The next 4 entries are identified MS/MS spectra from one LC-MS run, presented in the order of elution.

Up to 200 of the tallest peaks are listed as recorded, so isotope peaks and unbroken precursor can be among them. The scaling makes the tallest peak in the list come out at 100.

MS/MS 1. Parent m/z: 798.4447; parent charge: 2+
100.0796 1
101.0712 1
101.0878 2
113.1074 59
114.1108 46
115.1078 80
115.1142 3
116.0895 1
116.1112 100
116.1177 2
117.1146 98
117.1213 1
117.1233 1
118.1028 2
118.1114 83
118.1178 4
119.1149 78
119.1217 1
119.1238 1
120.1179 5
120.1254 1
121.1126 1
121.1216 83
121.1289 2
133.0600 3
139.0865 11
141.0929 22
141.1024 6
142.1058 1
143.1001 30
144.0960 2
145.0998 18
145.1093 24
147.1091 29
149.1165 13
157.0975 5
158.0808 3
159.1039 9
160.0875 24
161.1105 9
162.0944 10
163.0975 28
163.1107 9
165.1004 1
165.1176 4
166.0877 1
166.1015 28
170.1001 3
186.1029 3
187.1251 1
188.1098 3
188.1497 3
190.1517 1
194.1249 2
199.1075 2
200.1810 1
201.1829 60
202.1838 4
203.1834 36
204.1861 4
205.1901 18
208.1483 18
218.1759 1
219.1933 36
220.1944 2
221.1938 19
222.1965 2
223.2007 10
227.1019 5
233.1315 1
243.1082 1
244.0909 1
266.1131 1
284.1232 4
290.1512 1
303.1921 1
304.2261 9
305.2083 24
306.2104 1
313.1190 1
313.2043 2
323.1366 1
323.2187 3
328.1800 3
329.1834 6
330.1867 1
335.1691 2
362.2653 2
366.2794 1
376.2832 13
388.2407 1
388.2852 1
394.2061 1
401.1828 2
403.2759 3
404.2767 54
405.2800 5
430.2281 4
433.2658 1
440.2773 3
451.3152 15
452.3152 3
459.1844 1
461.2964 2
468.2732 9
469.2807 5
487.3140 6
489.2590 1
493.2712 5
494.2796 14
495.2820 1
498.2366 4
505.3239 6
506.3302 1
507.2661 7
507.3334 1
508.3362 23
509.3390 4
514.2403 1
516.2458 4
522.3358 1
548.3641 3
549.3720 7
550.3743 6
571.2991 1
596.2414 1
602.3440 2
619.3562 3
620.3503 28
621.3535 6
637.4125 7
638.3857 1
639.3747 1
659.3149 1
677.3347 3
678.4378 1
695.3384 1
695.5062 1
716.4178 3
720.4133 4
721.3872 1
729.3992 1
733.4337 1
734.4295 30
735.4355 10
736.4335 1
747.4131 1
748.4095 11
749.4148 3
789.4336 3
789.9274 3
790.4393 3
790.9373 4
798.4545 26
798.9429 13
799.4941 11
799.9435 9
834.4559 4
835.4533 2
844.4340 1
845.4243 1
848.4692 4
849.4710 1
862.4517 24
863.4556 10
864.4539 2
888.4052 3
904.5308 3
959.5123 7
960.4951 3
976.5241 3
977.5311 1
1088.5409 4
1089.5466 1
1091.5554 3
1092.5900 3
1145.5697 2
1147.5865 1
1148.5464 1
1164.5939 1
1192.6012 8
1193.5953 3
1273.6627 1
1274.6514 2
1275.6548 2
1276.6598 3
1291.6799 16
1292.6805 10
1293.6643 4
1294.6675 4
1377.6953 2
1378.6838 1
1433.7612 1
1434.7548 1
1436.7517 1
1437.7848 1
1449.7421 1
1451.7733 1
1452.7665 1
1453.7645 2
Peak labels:
ion	m/z
y1 +K[iTRAQ8plex]	451.3152
y2 +G	508.3362
y4 +PE	734.4295
y5 +N	848.4692
y6 +Q	976.5241
y7 +D	1091.5554
y8 +T	1192.6012
b1 +[iTRAQ8plex]-V	404.2767
b2 +T	505.3239
b3 +D	620.3503
b4 +Q	748.4095
b5 +N	862.4517
b7 +PE	1088.5409
b8 +G	1145.5697
y4-H2O	716.4178
b2-H2O	487.3140
b3-H2O	602.3440
b5-H2O	844.4340
b5-NH3	845.4243
a1	376.2832
a4	720.4133
a5	834.4559
parent-H2O^2	789.4336
int. PEG-H2O	266.1131
int. PEG	284.1232
imm Q	101.0712
intact tag	305.2083
tag reporter	113.1074
tag reporter	114.1108
tag reporter	115.1078
tag reporter	115.1142
tag reporter	116.1112
tag reporter	116.1177
tag reporter	117.1146
tag reporter	117.1213
tag reporter	118.1028
tag reporter	118.1114
tag reporter	118.1178
tag reporter	119.1149
tag reporter	119.1217
tag reporter	120.1179
tag reporter	121.1126
tag reporter	121.1216
intact tag isotope	306.2104
b1 isotope	405.2800
y1 isotope	452.3152
b2 isotope	506.3302
y2 isotope	509.3390
b3 isotope	621.3535
y4 isotope	735.4355
y4 2nd isotope	736.4335
b4 isotope	749.4148
a5 isotope	835.4533
y5 isotope	849.4710
b5 isotope	863.4556
b5 2nd isotope	864.4539
y6 isotope	977.5311
b7 isotope	1089.5466
y8 isotope	1193.5953
Best match: [iTRAQ8plex]-VTDQNPEGK[iTRAQ8plex]
Estimated confidence: secure
Not ruled out: n/a

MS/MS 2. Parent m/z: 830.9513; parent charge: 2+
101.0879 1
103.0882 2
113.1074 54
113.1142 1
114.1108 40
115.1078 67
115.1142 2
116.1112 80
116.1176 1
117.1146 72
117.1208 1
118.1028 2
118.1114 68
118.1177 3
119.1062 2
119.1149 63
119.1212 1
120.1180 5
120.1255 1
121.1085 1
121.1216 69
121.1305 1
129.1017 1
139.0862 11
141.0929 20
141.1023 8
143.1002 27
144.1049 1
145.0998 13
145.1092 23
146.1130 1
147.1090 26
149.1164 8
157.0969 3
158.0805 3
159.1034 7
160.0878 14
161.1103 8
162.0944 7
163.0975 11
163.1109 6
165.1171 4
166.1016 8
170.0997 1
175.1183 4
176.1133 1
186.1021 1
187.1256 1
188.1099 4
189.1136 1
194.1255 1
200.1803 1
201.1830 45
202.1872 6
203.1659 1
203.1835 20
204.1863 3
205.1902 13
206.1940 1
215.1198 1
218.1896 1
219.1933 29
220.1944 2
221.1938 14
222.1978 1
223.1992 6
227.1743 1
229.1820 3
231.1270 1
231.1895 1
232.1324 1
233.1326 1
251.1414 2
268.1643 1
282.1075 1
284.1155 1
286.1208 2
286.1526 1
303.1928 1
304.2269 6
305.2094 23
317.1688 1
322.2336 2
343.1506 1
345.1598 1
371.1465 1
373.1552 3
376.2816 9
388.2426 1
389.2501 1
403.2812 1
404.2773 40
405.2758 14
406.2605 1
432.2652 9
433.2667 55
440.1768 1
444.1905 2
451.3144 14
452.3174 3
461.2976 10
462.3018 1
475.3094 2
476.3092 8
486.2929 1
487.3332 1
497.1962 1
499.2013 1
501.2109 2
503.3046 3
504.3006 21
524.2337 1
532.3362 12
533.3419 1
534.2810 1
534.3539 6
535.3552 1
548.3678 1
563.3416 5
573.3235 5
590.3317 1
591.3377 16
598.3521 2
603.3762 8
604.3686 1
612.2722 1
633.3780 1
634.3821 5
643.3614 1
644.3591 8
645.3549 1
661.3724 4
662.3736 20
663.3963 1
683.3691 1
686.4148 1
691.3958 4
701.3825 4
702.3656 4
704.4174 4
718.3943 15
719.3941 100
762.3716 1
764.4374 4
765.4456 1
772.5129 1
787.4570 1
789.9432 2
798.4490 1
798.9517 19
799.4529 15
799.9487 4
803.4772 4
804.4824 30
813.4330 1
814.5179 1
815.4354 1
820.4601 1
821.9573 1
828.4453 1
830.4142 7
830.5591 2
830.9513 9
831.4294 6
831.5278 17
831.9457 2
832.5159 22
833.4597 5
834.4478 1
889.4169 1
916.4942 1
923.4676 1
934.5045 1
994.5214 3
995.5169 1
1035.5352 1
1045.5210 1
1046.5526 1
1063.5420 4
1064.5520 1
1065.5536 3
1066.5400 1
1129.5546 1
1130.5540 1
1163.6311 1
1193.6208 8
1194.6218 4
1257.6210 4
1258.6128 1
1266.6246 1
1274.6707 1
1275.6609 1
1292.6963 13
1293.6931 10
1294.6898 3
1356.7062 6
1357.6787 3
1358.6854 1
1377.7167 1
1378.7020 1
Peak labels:
ion	m/z
y1 +K[iTRAQ8plex]	451.3144
y2 +M[Oxidation]	598.3521
y4 +TE	828.4453
y7 +ATE	1129.5546
y9 +GA	1257.6210
b1 +[iTRAQ8plex]-V	404.2773
b2 +G	461.2976
b3 +A	532.3362
b4 +A	603.3762
b5 +T	704.4174
b6 +E	833.4597
b7 +T	934.5045
b8 +E	1063.5420
y2-CH4SO	534.3539
y3-CH4SO	663.3963
y4-CH4SO	764.4374
y6-CH4SO	994.5214
y9-CH4SO	1193.6208
b5-H2O	686.4148
b7-H2O	916.4942
a1	376.2816
parent-CH4SO^2	798.9517
parent^2	830.9513
intact tag	305.2094
tag reporter	113.1074
tag reporter	113.1142
tag reporter	114.1108
tag reporter	115.1078
tag reporter	115.1142
tag reporter	116.1112
tag reporter	116.1176
tag reporter	117.1146
tag reporter	117.1208
tag reporter	118.1028
tag reporter	118.1114
tag reporter	118.1177
tag reporter	119.1062
tag reporter	119.1149
tag reporter	119.1212
tag reporter	120.1180
tag reporter	121.1085
tag reporter	121.1216
y1 isotope	452.3174
b2 isotope	462.3018
b3 isotope	533.3419
y2-CH4SO isotope	535.3552
y4-CH4SO isotope	765.4456
parent-CH4SO^2 isotope	799.4529
parent-CH4SO^2 2nd isotope	799.9487
y6-CH4SO isotope	995.5169
b8 isotope	1064.5520
y7 isotope	1130.5540
y9-CH4SO isotope	1194.6218
Best match: [iTRAQ8plex]-VGAATETEM[Oxidation]K[iTRAQ8plex]
Estimated confidence: probable
Not ruled out: n/a

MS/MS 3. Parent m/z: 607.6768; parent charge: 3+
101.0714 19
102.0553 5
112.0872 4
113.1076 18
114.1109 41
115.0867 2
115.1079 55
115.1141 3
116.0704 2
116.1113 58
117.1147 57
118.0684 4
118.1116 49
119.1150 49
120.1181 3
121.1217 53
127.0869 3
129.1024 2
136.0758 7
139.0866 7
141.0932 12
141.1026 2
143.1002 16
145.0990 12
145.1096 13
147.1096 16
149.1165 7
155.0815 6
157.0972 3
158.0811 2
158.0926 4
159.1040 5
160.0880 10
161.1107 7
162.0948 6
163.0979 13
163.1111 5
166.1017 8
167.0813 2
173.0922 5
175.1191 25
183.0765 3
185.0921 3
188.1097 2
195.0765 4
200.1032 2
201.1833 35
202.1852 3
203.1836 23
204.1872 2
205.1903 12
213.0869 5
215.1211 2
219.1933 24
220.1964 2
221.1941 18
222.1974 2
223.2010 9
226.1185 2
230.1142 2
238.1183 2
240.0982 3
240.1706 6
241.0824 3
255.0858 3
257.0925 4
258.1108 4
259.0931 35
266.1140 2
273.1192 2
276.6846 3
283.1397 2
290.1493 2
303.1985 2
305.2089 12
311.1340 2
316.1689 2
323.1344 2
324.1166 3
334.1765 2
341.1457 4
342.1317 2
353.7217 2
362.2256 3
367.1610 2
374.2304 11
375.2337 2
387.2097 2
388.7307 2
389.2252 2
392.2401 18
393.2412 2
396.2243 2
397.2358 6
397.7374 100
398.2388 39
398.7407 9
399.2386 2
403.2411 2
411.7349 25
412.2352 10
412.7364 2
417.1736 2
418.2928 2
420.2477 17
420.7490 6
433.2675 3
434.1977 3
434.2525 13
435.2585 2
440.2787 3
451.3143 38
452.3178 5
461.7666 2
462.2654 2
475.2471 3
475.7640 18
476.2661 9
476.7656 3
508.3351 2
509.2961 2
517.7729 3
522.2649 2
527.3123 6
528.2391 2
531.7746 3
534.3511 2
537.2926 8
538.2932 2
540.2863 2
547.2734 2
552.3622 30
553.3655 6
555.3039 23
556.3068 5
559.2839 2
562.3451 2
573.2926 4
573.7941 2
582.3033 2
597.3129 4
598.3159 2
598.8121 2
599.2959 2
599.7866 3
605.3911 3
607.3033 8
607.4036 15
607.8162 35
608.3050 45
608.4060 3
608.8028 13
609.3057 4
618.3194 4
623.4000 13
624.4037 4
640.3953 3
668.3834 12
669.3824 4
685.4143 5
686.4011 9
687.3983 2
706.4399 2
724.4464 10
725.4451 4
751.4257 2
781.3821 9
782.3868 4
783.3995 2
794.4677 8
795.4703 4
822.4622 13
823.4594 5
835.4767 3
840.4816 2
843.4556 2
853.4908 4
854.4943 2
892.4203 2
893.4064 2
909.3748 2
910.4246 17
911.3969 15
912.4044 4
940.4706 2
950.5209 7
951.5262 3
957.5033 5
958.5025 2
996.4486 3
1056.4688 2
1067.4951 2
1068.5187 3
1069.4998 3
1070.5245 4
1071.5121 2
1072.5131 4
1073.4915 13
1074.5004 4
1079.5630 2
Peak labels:
ion	m/z
y1 +K[iTRAQ8plex]	451.3143
y2 +T	552.3622
y2^2	276.6846
y3 +A	623.4000
y4 +T	724.4464
y5 +E	853.4908
b1 +[iTRAQ8plex]-S	392.2401
b2 +Y	555.3039
b3 +L	668.3834
y2-H2O	534.3511
y3-H2O	605.3911
y3-H2O^2	303.1985
y4-H2O	706.4399
y4-H2O^2	353.7217
y5-H2O	835.4767
b2-H2O	537.2926
b4-H2O	751.4257
b5-H2O	822.4622
b6-H2O	950.5209
b7-H2O	1079.5630
a2	527.3123
a3	640.3953
imm Q	101.0714
imm E	102.0553
imm Y	136.0758
intact tag	305.2089
tag reporter	113.1076
tag reporter	114.1109
tag reporter	115.1079
tag reporter	115.1141
tag reporter	116.1113
tag reporter	117.1147
tag reporter	118.1116
tag reporter	119.1150
tag reporter	120.1181
tag reporter	121.1217
b1 isotope	393.2412
y1 isotope	452.3178
b2-H2O isotope	538.2932
y2 isotope	553.3655
b2 isotope	556.3068
y3 isotope	624.4037
b3 isotope	669.3824
y4 isotope	725.4451
b5-H2O isotope	823.4594
y5 isotope	854.4943
b6-H2O isotope	951.5262
Best match: [iTRAQ8plex]-SYLTAQETATK[iTRAQ8plex]
Estimated confidence: secure
Not ruled out: n/a

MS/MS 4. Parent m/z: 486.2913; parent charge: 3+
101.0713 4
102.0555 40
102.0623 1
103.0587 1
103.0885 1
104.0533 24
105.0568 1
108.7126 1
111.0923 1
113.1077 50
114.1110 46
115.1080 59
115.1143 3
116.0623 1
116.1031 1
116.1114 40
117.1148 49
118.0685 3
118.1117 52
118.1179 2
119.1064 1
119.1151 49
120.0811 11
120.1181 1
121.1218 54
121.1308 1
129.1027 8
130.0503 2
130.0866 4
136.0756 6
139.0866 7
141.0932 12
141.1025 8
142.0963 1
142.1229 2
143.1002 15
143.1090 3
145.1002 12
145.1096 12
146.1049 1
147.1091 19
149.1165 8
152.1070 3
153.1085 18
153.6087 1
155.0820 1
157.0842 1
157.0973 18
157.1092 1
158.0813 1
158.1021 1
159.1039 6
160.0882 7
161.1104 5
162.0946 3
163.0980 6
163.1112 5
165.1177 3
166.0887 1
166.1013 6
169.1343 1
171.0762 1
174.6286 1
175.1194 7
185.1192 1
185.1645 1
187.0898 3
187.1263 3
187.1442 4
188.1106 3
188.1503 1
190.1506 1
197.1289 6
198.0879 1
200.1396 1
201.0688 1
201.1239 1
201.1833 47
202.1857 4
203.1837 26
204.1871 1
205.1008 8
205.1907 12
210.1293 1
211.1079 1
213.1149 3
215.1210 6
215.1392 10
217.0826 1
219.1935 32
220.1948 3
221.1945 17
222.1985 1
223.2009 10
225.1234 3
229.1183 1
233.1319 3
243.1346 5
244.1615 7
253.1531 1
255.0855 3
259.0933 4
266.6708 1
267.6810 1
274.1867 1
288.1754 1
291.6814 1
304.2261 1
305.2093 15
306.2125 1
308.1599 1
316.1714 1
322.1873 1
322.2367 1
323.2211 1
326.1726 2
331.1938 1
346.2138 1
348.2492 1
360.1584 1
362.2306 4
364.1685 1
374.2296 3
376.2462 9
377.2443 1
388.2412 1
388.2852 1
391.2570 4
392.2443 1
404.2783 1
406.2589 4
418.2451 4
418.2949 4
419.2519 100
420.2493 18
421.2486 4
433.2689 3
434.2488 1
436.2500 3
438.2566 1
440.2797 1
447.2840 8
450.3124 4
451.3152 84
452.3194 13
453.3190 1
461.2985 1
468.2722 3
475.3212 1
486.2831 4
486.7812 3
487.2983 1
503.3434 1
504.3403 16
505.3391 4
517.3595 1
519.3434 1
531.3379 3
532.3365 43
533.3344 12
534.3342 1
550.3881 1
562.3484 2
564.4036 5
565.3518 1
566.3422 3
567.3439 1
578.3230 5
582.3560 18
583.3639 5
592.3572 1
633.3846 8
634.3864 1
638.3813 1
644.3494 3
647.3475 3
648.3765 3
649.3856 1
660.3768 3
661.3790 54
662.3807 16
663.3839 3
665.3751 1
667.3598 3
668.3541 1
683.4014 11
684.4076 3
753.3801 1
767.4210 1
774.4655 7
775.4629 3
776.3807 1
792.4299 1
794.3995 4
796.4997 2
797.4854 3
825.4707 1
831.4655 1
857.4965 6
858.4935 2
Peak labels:
ion	m/z
y1 +K[iTRAQ8plex]	451.3152
y2 +M	582.3560
y2^2	291.6814
y3 +T	683.4014
b1 +[iTRAQ8plex]-N	419.2519
b2 +I	532.3365
b3 +E	661.3790
b4 +L	774.4655
b3-NH3	644.3494
b5-H2O	857.4965
a1	391.2570
a2	504.3403
a3	633.3846
imm E	102.0555
imm M	104.0533
intact tag	305.2093
tag reporter	113.1077
tag reporter	114.1110
tag reporter	115.1080
tag reporter	115.1143
tag reporter	116.1031
tag reporter	116.1114
tag reporter	117.1148
tag reporter	118.1117
tag reporter	118.1179
tag reporter	119.1064
tag reporter	119.1151
tag reporter	120.1181
tag reporter	121.1218
imm E isotope	103.0587
imm M isotope	105.0568
intact tag isotope	306.2125
y1 isotope	452.3194
y1 2nd isotope	453.3190
a2 isotope	505.3391
y2 isotope	583.3639
a3 isotope	634.3864
b3 isotope	662.3807
b3 2nd isotope	663.3839
y3 isotope	684.4076
b4 isotope	775.4629
b5-H2O isotope	858.4935
Best match: [iTRAQ8plex]-NIELTMK[iTRAQ8plex]
Estimated confidence: secure
Not ruled out: n/a

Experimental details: The sample was sourced from Microcystis aeruginosa. Experimental condition: strain: FACHB-905; material: cells; medium: BG-11 with varied phosphorus; time: 7 days; mixed conditions: phosphorus 5.4 mg/L (2 replicates), 0.054 mg/L (3 replicates), 0 mg/L (3 replicates); fraction: SCX fraction 7. Protease for the digest: trypsin. Fragmentation: HCD; instrument: Q Exactive HF.